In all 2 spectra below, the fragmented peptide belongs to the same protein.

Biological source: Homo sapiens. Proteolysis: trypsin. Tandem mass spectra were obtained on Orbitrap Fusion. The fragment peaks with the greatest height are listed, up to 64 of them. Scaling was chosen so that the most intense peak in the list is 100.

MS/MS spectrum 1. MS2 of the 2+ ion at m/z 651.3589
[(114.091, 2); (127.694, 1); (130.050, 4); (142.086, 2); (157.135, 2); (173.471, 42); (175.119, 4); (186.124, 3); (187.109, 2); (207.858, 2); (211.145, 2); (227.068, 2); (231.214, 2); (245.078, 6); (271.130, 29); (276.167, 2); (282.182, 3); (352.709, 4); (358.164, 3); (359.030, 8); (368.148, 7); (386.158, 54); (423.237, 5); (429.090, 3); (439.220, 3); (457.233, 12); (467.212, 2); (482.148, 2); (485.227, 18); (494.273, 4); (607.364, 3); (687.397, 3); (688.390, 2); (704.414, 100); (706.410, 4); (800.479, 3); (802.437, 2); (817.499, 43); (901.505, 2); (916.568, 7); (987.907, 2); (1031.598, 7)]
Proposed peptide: [Formyl]-LEDVLPLAFTR
How sure: 85%
Also possible: other (15%)
Identified fragments: 704.414 -> y6, 386.158 -> b3, 817.499 -> y7, 271.130 -> b2, 485.227 -> b4, 457.233 -> a4, 916.568 -> y8, 368.148 -> b3-H2O, 1031.598 -> y9, 245.078 -> int(ED), 423.237 -> y3, 175.119 -> y1, 494.273 -> y4, 352.709 -> y6++, 607.364 -> y5, 358.164 -> a3, 282.182 -> int(PLA), 800.479 -> y7-NH3, 211.145 -> int(LP), 467.212 -> b4-H2O, 142.086 -> b1, 114.091 -> a1, 276.167 -> y2, 227.068 -> int(ED-H2O)

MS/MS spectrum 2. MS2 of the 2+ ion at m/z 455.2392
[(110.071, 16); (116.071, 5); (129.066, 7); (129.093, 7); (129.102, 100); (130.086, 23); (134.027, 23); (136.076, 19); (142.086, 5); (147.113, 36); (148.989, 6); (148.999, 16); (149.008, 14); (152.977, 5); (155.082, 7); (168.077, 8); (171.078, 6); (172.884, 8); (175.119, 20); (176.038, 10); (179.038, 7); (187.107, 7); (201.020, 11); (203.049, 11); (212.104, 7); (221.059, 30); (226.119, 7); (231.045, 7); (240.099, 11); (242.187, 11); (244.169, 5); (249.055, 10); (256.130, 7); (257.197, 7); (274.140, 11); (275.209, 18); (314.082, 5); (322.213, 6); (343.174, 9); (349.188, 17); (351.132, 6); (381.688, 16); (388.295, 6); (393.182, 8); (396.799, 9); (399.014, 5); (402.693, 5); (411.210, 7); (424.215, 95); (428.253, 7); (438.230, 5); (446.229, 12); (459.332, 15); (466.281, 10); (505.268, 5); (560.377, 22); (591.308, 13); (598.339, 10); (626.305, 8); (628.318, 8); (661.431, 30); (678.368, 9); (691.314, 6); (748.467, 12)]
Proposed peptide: C[Carboxymethyl]STTALKK
How sure: 99%
Also possible: none found
Identified fragments: 129.102 -> y1-H2O, 147.113 -> y1, 661.431 -> y6, 221.059 -> a2, 130.086 -> y1-NH3, 134.027 -> a1, 560.377 -> y5, 275.209 -> y2, 459.332 -> y4, 446.229 -> precursor-H2O++, 748.467 -> y7, 274.140 -> int(TTA), 249.055 -> b2, 231.045 -> b2-H2O, 257.197 -> y2-H2O, 256.130 -> int(TTA-H2O), 388.295 -> y3, 322.213 -> y6-H2O++

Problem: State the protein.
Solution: Heterochromatin protein 1-binding protein 3 (HP1BP3, Q5SSJ5).

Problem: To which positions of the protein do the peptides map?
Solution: LEDVLPLAFTR (259-269), CSTTALKK (359-366).

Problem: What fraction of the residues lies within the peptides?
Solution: 3% coverage, from 19 of 553 residues.